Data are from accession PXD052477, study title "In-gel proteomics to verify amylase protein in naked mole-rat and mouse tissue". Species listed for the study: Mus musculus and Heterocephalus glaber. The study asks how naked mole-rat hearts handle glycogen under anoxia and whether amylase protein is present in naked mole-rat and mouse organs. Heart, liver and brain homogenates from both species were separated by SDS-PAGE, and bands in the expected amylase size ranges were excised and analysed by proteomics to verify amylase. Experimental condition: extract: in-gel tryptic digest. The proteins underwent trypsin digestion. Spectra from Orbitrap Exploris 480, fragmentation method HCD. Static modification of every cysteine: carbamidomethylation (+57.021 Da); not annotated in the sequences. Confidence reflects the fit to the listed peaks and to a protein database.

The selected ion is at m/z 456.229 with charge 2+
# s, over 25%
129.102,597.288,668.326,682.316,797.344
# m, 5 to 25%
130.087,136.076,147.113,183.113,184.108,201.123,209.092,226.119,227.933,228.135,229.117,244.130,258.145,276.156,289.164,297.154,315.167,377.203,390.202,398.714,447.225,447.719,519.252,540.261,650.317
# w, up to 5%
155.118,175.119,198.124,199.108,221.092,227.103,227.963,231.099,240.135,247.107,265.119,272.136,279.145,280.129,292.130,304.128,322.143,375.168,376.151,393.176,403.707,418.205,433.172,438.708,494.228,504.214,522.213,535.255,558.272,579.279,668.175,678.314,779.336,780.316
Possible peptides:
1) DKAGYTEK, 0.99
Formula: C39H62N10O15 | Calculated monoisotopic mass: 910.4396 Da | Explained intensity: 65% | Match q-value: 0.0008 | Residues whose order the peaks leave open: none
Marked peaks: y1-H2O (129.102) | y1-NH3 (130.087) | imm(Y) (136.076) | y1 (147.113) | int. GY (221.092) | b2-H2O (226.119) | b2-NH3 (227.103) | int. TE (231.099) | b2 (244.130) | int. YT-H2O (247.107) | y2-H2O (258.145) | int. YT (265.119) | y2 (276.156) | int. AGY (292.130) | b3-H2O (297.154) | int. GYT-H2O (304.128) | b3 (315.167) | int. GYT (322.143) | y3 (377.203) | y7-NH3++ (390.202) | int. AGYT (393.176) | y7++ (398.714) | parent-H2O++ (447.225) | parent-NH3++ (447.719) | b5 (535.255) | y4 (540.261) | y5-H2O (579.279) | y5 (597.288) | y6-H2O (650.317) | y6 (668.326)